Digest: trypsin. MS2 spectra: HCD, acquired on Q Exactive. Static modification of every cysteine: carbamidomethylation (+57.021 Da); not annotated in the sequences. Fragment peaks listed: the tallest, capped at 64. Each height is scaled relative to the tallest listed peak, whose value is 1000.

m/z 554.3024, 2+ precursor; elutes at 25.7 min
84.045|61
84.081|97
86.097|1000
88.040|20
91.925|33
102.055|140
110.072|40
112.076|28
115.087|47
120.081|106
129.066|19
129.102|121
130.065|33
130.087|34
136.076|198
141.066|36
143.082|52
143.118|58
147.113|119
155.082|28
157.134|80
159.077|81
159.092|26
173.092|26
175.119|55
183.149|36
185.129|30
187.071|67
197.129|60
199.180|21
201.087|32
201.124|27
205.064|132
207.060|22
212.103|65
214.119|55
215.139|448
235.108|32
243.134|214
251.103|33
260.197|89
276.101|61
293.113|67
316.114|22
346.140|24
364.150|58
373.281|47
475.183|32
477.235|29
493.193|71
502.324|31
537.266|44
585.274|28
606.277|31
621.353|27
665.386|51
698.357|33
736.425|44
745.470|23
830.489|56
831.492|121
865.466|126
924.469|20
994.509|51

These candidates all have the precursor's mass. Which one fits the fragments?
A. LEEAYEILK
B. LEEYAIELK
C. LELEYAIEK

Selected: A, LEEAYEILK.

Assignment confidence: 99%
Marked peaks: [(86.097, "Imm-L/I"), (215.139, "a2"), (243.134, "b2"), (136.076, "Imm-Y"), (102.055, "Imm-E"), (865.466, "y7"), (129.102, "y1-18"), (147.113, "y1"), (84.081, "Imm-K-17"), (260.197, "y2"), (493.193, "internal EEAY"), (293.113, "internal YE"), (84.045, "Imm-E-18"), (364.150, "internal EAY"), (994.509, "y8"), (665.386, "y5"), (373.281, "y3"), (736.425, "y6"), (130.087, "y1-17"), (201.087, "internal EA"), (235.108, "internal AY"), (502.324, "y4"), (606.277, "b5"), (477.235, "internal AYEI"), (173.092, "internal EA-28"), (346.140, "internal EAY-18")]